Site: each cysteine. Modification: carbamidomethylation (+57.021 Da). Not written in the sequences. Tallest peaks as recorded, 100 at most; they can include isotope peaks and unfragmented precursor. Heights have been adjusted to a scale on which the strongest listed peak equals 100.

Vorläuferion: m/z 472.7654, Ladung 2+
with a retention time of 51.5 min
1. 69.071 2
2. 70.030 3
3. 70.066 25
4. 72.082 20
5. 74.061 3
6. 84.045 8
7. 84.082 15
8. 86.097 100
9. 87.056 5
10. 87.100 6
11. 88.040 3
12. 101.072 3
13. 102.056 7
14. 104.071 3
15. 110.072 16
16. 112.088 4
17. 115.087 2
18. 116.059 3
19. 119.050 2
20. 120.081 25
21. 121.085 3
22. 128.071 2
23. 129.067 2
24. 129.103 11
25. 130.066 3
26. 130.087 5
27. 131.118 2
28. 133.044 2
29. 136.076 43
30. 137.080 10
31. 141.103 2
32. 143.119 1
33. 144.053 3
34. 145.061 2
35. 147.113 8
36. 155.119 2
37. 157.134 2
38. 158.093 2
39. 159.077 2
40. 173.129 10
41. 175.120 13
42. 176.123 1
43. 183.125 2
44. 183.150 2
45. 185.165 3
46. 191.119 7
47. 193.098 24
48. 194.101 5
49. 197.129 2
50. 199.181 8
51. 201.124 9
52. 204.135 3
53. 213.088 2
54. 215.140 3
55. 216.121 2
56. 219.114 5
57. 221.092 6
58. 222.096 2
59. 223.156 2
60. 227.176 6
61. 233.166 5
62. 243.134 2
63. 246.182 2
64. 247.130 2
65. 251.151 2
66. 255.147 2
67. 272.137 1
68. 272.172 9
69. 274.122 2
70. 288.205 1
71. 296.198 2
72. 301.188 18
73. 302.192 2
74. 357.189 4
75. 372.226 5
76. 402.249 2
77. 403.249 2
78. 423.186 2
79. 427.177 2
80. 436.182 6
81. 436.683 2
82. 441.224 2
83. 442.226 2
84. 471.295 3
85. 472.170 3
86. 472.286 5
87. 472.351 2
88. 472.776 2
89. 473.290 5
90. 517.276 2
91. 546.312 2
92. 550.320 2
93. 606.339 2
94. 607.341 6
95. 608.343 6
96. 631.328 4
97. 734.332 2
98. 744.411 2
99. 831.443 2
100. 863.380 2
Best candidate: LSLCVAPGK, 0.99
Molecular formula: C41H73N11O12S; Calculated monoisotopic mass: 943.5161 Da; Precursor error: +0.2 ppm; Matched intensity: 41%; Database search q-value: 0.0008; Protein match: Three-prime repair exonuclease 1 (TREX1, Q9NSU2); Observed mass: 943.516 Da; Stretches of unproven order: C4-V5
Marked peaks: 147.11 [y1], 204.14 [y2], 301.19 [y3], 372.23 [y4], 631.33 [y6], 744.41 [y7], 831.44 [y8], 201.12 [b2], 129.10 [y1-18], 130.09 [y1-17], 296.20 [b3-18], 173.13 [a2], 70.07 [immonium P], 72.08 [immonium V], 84.08 [immonium K-17], 86.10 [immonium L/I], 133.04 [immonium C(cam)], 87.10 [immonium L/I iso1], 302.19 [y3 iso1]

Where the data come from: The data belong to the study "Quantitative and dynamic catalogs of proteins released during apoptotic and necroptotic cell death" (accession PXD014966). The sample comes from Homo sapiens. Peptides were generated by digestion with trypsin. Fragmentation | HCD.